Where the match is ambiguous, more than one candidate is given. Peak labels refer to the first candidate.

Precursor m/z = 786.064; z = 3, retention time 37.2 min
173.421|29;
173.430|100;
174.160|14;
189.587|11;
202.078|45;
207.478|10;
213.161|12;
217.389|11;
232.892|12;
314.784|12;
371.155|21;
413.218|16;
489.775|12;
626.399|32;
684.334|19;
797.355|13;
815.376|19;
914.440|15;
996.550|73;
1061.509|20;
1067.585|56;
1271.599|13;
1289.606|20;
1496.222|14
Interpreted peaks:
| m/z | ion |
|---|---|
| 413.218 | y3 +HEK |
| 684.334 | y6 +GVN[+0.9840] |
| 815.376 | y7 +M |
| 914.440 | y8 +V |
| 1061.509 | y9 +F |
| 1289.606 | y11 +PM |
| 626.399 | b6 |
| 996.550 | b10 |
| 1067.585 | b11 +A |
| 797.355 | y7-H2O |
| 1271.599 | y11-H2O |
| 489.775 | b10-H2O^2 |
| 213.161 | int. VI |
| 371.155 | int. PSAD |
Sequence: RVVISAPSADAPMFVMGVN[+0.9840]HEK 0.85; else none of these 0.15
Mods: deamidation on N19
Calculated monoisotopic mass: 2355.1715 Da
Matched intensity: 57%

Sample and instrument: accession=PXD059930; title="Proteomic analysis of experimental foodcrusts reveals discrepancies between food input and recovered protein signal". The digesting enzyme was trypsin. Instrument: Orbitrap Fusion, HCD.